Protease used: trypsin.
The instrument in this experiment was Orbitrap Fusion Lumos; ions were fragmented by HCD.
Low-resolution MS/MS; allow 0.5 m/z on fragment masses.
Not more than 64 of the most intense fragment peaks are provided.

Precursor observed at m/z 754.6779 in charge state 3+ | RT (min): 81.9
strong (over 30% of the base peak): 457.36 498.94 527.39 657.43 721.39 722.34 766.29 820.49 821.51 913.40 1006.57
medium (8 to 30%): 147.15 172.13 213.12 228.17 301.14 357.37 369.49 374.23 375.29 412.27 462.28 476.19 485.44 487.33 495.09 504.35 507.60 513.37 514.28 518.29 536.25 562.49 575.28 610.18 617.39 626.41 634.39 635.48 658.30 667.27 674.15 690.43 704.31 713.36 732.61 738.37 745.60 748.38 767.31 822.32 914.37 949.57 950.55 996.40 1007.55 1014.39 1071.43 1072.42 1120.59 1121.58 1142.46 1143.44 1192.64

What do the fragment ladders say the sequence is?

The precursor at m/z 754.6779 with charge 3+ has a neutral mass of 2261.012 Da.

y series, reading in from the C-terminus, initial value water plus a proton (19.018):
y1 147.15: +128.13 = K/Q
y3 374.23: +227.08 = a mass that would fit A + R, or K/Q + V, or L/I + N
y4 487.33: +113.10 = L/I
y5 634.39: +147.06 = F
y6 721.39: +87.00 = S
y7 820.49: +99.10 = V
y8 949.57: +129.08 = E
y9 1006.57: +57.00 = G
y10 1120.59: +114.02 = N
How far from the last y ion to MH+? 1141.43 = a stretch of undetermined residues

With a proton (1.007) as the starting point, the b ladder from the N-terminus reads:
b(n) 495.09: +494.08 = a stretch of undetermined residues
b(n) 610.18: +115.09 = D
b(n) 667.27: +57.09 = G
b(n) 766.29: +99.02 = V
b(n) 913.40: +147.11 = a gap consistent with F, or M(+15.99)
b(n) 1014.39: +100.99 = T
b(n) 1071.43: +57.04 = G
b(n) 1142.46: +71.03 = A

Together the steps give [gap 494.08]DGV[gap 147.11]TGANGEVSFL[gap 227.08](K/Q), with each open stretch written as its mass. Leu and Ile weigh the same, so both are written L.

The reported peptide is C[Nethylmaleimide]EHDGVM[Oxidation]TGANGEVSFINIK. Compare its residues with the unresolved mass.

Gap 494.08 -> C[Nethylmaleimide]EH (494.158)
Gap 147.11 -> M[Oxidation] (147.035)
Gap 227.08 -> NI (227.127)
The peptide's calculated mass is 2261.009 Da.

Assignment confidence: 99%
Annotated peaks: 147.15 is y1; 374.23 is y3; 487.33 is y4; 634.39 is y5; 721.39 is y6; 820.49 is y7; 949.57 is y8; 1006.57 is y9; 1120.59 is y10; 495.09 is b3; 610.18 is b4; 667.27 is b5; 766.29 is b6; 913.40 is b7; 457.36 is b7(2+); 1014.39 is b8; 507.60 is b8(2+); 1071.43 is b9; 536.25 is b9(2+); 1142.46 is b10; 657.43 is b12(2+); 617.39 is y5-NH3; 996.40 is b8-H2O; 635.48 is y5 13C; 722.34 is y6 13C; 767.31 is b6 13C; 821.51 is y7 13C; 914.37 is b7 13C; 950.55 is y8 13C; 1007.55 is y9 13C; 1072.42 is b9 13C; 1121.58 is y10 13C; 1143.44 is b10 13C